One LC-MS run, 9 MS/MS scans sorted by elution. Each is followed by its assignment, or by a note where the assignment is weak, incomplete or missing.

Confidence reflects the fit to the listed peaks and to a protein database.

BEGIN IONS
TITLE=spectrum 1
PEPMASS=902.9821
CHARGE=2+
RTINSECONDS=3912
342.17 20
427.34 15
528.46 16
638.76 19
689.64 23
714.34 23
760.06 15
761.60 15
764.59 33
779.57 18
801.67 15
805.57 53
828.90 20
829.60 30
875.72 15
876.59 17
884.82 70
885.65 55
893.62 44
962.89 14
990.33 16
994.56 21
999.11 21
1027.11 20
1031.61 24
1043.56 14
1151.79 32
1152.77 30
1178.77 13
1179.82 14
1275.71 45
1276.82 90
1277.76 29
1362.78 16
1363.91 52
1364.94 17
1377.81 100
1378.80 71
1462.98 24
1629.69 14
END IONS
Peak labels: 875.72 -> y7; 1178.77 -> y10 +GFV; 1275.71 -> y11 +P; 638.76 -> y11²⁺; 1362.78 -> y12 +S; 342.17 -> b3 +GHF; 528.46 -> b5 +VS; 829.60 -> b8 +PGF; 1043.56 -> b10 +VD
Putative peptide: GHFVSPGFVDVHVHLR with an M+2 precursor
Conf.: 0.99
Theoretical neutral mass: 1801.9376 Da
Intensity explained: 16%
Cleavages seen: 7 of 15
Observed mass: 1803.950 Da (M+2 peak)

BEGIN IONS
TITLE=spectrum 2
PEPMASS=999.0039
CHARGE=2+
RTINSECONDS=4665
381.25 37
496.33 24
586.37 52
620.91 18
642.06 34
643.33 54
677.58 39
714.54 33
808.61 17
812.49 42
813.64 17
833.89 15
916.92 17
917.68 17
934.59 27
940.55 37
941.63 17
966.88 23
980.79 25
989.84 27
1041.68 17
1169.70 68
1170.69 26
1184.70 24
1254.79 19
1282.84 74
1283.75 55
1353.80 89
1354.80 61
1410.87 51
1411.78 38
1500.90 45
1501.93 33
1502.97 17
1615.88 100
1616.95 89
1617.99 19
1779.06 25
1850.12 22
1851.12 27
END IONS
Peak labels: 381.25 -> y3 +YAK; 496.33 -> y4 +D; 643.33 -> y5 +F; 714.54 -> y6 +A; 1184.70 -> y10; 1410.87 -> y12 +PE; 586.37 -> b6; 812.49 -> b8 +PE; 940.55 -> b9 +Q; 1041.68 -> b10 +T; 1169.70 -> b11 +Q; 1282.84 -> b12 +L; 642.06 -> b12²⁺; 1353.80 -> b13 +A; 677.58 -> b13²⁺; 1500.90 -> b14 +F; 1615.88 -> b15 +D; 808.61 -> b15²⁺; 1779.06 -> b16 +Y; 1850.12 -> b17 +A; 1254.79 -> a12; 989.84 -> p-H2O²⁺; 813.64 -> b8 isotope; 941.63 -> b9 isotope; 1170.69 -> b11 isotope; 1283.75 -> b12 isotope; 1354.80 -> b13 isotope; 1411.78 -> y12 isotope; 1501.93 -> b14 isotope; 1616.95 -> b15 isotope; 1851.12 -> b17 isotope
Putative peptide: GGMALRPEQTQLAFDYAK with an M+1 precursor
Conf.: 0.99
Theoretical neutral mass: 1994.9884 Da
Intensity explained: 88%
Cleavages seen: 11 of 17
Observed mass: 1995.993 Da (M+1 peak)

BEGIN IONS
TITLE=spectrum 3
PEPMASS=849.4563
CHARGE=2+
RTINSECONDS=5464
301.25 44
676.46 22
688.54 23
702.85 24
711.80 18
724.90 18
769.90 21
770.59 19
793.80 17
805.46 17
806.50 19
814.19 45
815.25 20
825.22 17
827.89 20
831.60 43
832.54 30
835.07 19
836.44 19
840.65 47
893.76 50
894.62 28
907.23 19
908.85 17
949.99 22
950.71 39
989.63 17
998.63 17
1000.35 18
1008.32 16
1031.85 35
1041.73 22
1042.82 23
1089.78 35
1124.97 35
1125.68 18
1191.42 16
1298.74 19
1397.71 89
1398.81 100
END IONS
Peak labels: 301.25 -> y3 +PGK; 770.59 -> y7; 1125.68 -> y11; 1041.73 -> b10; 1298.74 -> b12 +QE; 1397.71 -> b13 +V; 840.65 -> p-H2O²⁺
Putative peptide: (+57.02)-VIDSTGALNLQEVPGK
Conf.: 0.40
Observed mass: 1696.898 Da

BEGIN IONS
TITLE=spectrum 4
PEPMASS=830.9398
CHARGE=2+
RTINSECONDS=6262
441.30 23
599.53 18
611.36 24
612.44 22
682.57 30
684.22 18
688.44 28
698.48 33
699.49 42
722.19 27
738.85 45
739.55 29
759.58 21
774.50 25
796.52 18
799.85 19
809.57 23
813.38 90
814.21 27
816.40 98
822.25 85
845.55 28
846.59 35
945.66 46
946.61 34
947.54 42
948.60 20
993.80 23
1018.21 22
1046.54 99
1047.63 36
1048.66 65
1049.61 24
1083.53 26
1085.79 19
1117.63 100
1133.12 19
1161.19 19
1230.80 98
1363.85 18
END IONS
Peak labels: 441.30 -> y3 +EHR; 611.36 -> y5 +GI; 698.48 -> y6 +S; 845.55 -> y7 +F; 946.61 -> y8 +T; 1047.63 -> y9 +T; 738.85 -> y13²⁺
Putative peptide: AIIDSLTTFSGIEHR with an M+1 precursor
Conf.: 0.99
Theoretical neutral mass: 1658.8628 Da
Intensity explained: 15%
Cleavages seen: 7 of 14
Observed mass: 1659.865 Da (M+1 peak)

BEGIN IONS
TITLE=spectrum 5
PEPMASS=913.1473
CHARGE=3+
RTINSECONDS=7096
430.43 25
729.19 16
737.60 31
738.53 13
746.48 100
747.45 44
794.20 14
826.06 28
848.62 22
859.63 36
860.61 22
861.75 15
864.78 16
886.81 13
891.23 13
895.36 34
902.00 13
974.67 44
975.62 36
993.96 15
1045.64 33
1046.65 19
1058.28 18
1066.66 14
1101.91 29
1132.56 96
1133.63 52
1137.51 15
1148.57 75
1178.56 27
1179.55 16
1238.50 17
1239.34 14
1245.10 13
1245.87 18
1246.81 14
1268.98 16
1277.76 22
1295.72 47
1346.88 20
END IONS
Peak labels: 859.63 -> y7; 430.43 -> y7²⁺; 974.67 -> y8 +D; 1045.64 -> y9 +A; 1132.56 -> y10 +S; 1245.87 -> y11 +I; 1346.88 -> y12 +T; 993.96 -> y18²⁺; 1058.28 -> y19²⁺ +K; 1101.91 -> y20²⁺ +S; 1137.51 -> y21²⁺ +A; 1238.50 -> y23²⁺ +SD; 826.06 -> y23³⁺; 1178.56 -> b11; 1277.76 -> b12 +V; 737.60 -> b14-H2O²⁺; 794.20 -> b15-H2O²⁺; 746.48 -> y6 or b14²⁺; 860.61 -> y7 isotope; 1046.65 -> y9 isotope; 1133.63 -> y10 isotope; 1179.55 -> b11 isotope; 1246.81 -> y11 isotope
Putative peptide: FNSDASKEEGIVLTISADLPFAQKR with an M+1 precursor
Conf.: 0.95
Theoretical neutral mass: 2735.4130 Da
Intensity explained: 63%
Cleavages seen: 13 of 24
Observed mass: 2736.420 Da (M+1 peak)

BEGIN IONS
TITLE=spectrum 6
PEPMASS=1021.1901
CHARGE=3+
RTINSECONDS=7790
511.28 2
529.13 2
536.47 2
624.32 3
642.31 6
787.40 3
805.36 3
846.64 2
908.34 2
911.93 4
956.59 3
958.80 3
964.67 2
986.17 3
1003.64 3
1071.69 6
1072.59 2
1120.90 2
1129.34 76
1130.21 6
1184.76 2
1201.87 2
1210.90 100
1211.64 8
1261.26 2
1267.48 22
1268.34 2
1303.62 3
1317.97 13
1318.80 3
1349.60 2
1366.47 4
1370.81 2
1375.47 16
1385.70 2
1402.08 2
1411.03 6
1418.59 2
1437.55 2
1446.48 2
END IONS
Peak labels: 1370.81 -> y11; 1129.34 -> y19²⁺; 1210.90 -> y20²⁺ +Y; 1267.48 -> y21²⁺ +I; 1317.97 -> y22²⁺ +T; 1375.47 -> y23²⁺ +D; 1446.48 -> y25²⁺ +AA; 642.31 -> b7; 805.36 -> b8 +Y; 1349.60 -> b13; 624.32 -> b7-H2O; 787.40 -> b8-H2O
Putative peptide: VAAADTIYPFTQAENVWLPNKN(+0.98)DIIEK
Conf.: 0.45
Runners-up: VAAADTIYPFTQAENVWLPN(+0.98)KNDIIEK, 0.40
These differ only in where the modification sits.
Observed mass: 3060.548 Da

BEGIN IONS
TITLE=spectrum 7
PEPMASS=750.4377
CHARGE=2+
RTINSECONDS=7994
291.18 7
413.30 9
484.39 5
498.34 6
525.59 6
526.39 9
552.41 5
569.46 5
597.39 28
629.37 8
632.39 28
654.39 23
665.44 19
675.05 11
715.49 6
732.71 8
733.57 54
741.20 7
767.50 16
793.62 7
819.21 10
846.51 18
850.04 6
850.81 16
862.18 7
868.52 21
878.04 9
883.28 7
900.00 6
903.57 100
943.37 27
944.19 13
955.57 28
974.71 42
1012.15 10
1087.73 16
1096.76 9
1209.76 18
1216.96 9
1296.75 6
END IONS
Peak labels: no ion series assigned
Putative peptide: unidentified
Observed mass: 1498.861 Da

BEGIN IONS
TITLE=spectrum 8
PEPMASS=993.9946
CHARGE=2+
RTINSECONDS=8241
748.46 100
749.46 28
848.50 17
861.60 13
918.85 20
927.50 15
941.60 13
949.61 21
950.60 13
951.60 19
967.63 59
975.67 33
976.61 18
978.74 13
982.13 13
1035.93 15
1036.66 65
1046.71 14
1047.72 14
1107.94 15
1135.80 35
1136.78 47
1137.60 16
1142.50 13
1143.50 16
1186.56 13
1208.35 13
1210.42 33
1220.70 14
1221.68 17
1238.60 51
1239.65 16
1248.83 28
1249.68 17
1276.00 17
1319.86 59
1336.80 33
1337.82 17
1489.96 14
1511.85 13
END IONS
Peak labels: 748.46 -> y6; 861.60 -> y7 +I; 1136.78 -> y10 +M(+15.99)AG; 1336.80 -> y12 +SI; 1238.60 -> b11; 1220.70 -> b11-H2O; 1221.68 -> b11-NH3; 749.46 -> y6 isotope; 1137.60 -> y10 isotope; 1239.65 -> b11 isotope; 1337.82 -> y12 isotope
Putative peptide: DNC(+57.02)FISIM(+15.99)AGIPIDYIK with an M+1 precursor
Conf.: 0.90
Theoretical neutral mass: 1984.9638 Da
Intensity explained: 35%
Cleavages seen: 4 of 16
Observed mass: 1985.975 Da (M+1 peak)

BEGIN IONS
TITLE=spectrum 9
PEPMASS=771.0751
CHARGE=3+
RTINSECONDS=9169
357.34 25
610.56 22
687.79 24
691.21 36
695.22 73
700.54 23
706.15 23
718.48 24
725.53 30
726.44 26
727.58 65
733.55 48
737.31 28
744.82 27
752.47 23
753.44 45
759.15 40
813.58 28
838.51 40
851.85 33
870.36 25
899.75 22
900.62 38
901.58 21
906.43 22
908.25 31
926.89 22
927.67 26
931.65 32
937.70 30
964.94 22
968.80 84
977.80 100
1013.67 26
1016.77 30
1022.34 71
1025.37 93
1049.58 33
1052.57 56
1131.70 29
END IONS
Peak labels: 357.34 -> y3 +IPK; 700.54 -> y6 +EIT; 813.58 -> y7 +I; 900.62 -> y8 +S; 1013.67 -> y9 +I; 744.82 -> y14²⁺; 851.85 -> y16²⁺ +LT; 1022.34 -> y19²⁺ +EVI; 706.15 -> b13²⁺; 870.36 -> b16²⁺ +SIE; 926.89 -> b17²⁺ +I; 977.80 -> b18²⁺ +T; 901.58 -> y8 isotope
Putative peptide: EHEVILTGSDSEISIEITIPK with an M+1 precursor
Conf.: 0.99
Theoretical neutral mass: 2309.2002 Da
Intensity explained: 31%
Cleavages seen: 10 of 20
Observed mass: 2310.203 Da (M+1 peak)

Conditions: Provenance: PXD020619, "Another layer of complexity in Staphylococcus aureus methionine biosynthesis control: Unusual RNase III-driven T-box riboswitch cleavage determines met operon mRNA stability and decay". Sample origin: Staphylococcus aureus subsp. aureus str. Newman. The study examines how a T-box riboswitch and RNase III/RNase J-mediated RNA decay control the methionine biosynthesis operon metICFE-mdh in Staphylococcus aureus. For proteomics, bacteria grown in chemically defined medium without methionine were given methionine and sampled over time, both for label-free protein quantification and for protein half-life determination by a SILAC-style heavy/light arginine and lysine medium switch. Experimental condition: strain: Newman; material: cells; medium: chemically defined medium without methionine; treatment: methionine addition after methionine deprivation; dose: 10 mM methionine; time: 240 min after methionine addition; method: Orbitrap Elite, label-free. Proteolytic enzyme: trypsin. Fragmentation = CID. Fragment masses are of low resolution, good to about 0.5 m/z.